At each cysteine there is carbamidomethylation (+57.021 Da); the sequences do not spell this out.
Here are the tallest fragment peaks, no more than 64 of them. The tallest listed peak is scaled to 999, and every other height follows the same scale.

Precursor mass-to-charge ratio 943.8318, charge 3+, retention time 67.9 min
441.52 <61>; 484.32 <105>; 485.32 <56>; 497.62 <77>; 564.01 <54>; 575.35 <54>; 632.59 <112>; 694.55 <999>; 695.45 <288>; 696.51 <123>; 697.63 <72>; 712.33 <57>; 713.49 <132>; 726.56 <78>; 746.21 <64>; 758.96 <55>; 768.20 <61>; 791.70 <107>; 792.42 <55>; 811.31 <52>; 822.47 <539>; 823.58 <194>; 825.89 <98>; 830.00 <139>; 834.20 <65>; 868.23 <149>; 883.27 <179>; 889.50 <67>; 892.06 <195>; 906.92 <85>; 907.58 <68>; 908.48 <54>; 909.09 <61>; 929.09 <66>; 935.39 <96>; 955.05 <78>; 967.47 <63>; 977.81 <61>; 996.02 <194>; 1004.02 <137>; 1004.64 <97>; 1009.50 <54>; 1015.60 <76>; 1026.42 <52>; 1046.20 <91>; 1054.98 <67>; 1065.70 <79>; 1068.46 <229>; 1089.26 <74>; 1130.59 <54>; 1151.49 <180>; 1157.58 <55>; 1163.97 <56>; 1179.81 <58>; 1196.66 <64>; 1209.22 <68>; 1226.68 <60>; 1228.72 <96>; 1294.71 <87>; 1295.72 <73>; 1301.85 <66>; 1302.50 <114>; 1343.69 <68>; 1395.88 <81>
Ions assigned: y4 at 484.32, y6 at 694.55, y6 isotope at 695.45, b6 at 713.49, y7 at 822.47, b14²⁺ at 825.89, y22³⁺ at 868.23, b15²⁺ or y15-H2O²⁺ at 883.27, y15²⁺ at 892.06, y8 at 935.39, b17²⁺ at 1004.02, b18²⁺ at 1068.46, y20²⁺ at 1151.49, y10 at 1179.81, y11 at 1294.71, y11 isotope at 1295.72, y22²⁺ at 1301.85, b11-H2O at 1302.50, y12 at 1395.88
Assignment: ILWDNAYGLHHLTDN[+0.9840]EIQPLPVLR isolated at M+1
Confidence: good
Matched intensity: 52%
Backbone bonds with an ion: 11 of 23
Protein: Aminotransferase (H641_09320, U1GA28)
Protein positions: 212-235
Organism: Cutibacterium granulosum
Order not shown by the fragments: W3-D4, N5-A6, Y7-L9, H10-L12, N15-E16, P19-L20, P21-R24

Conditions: The biological material was derived from Cutibacterium granulosum DSM 20700. Digestion protease: trypsin. The spectra come from Orbitrap Fusion Lumos, and fragmentation was by CID. Fragment m/z values are accurate only to about 0.5.